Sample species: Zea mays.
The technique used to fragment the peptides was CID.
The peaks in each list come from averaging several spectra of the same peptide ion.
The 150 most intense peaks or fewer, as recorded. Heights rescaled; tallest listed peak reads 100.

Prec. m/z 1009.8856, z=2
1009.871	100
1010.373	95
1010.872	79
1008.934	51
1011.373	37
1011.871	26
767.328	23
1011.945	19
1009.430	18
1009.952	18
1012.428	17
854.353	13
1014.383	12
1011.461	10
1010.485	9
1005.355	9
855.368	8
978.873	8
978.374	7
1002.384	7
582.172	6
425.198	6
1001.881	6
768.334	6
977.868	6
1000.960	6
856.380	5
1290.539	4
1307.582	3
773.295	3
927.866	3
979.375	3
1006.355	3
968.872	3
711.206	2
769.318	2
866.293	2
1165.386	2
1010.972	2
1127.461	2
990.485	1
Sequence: M[+15.9949]GFDDM[+15.9949]YLC[+57.0215]SPGGMYDK
P(correct): 0.90
Other candidates: none in contention
Share of listed intensity explained: 68%
Bonds covered: 7 of 16
Order not fixed by the main ion series: M1-D5, P11-M14, Y15-K17
Marked peaks: [(425.198, "y3"), (767.328, "y7"), (854.353, "y8"), (1014.383, "y9"), (1127.461, "y10"), (1290.539, "y11"), (582.172, "b5"), (1005.355, "b8"), (1165.386, "b9"), (711.206, "b6-H2O"), (977.868, "parent-CH4SO^2"), (1009.871, "parent^2"), (768.334, "y7 isotope"), (855.368, "y8 isotope"), (856.380, "y8 2nd isotope"), (978.374, "parent-CH4SO^2 isotope"), (978.873, "parent-CH4SO^2 2nd isotope"), (979.375, "parent-CH4SO^2 3rd isotope"), (1006.355, "b8 isotope"), (1010.373, "parent^2 isotope"), (1010.872, "parent^2 2nd isotope"), (1011.373, "parent^2 3rd isotope")]